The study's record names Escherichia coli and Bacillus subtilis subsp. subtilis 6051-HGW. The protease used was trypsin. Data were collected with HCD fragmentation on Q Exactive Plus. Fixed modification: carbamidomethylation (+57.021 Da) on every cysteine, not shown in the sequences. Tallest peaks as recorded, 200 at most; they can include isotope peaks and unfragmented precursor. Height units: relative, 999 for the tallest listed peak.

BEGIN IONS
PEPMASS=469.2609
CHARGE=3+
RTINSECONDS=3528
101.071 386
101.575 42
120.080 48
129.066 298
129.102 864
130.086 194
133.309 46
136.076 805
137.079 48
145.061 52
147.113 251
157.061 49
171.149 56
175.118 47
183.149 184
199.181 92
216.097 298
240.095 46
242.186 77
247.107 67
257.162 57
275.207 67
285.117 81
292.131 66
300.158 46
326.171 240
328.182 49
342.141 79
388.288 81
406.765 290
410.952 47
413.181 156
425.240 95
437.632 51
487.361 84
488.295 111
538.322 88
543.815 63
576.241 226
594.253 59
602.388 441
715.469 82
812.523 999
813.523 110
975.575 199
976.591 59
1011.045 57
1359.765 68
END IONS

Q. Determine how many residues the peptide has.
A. 13 residues long.

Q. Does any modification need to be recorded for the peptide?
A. No.

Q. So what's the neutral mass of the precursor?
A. In daltons, 1404.761, from (m/z − 1.00728) × 3.

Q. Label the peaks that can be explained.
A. 101.07 is a2+ | 129.07 is b2+ | 129.10 is y1-H2O+ | 130.09 is y1-NH3+ | 136.08 is immonium Y | 137.08 is immonium Y isotope | 145.06 is int(GS) | 147.11 is y1+ | 216.10 is b3+ | 242.19 is int(LK) | 275.21 is y2+ | 285.12 is b4-H2O+ | 292.13 is int(QY) | 326.17 is int(PID) | 388.29 is y3+ | 406.77 is y7++ | 413.18 is b5-H2O+ | 425.24 is int(PIDV) | 487.36 is y4+ | 488.30 is y8++ | 538.32 is int(PIDVL) | 543.82 is y9-NH3++ | 576.24 is b6-H2O+ | 594.25 is b6+ | 602.39 is y5+ | 715.47 is y6+ | 812.52 is y7+ | 813.52 is y7+ isotope | 975.58 is y8+

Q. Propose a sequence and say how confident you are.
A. AGSSQYPIDVLKK, high, 99%

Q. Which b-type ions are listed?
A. b2, b3 and b6.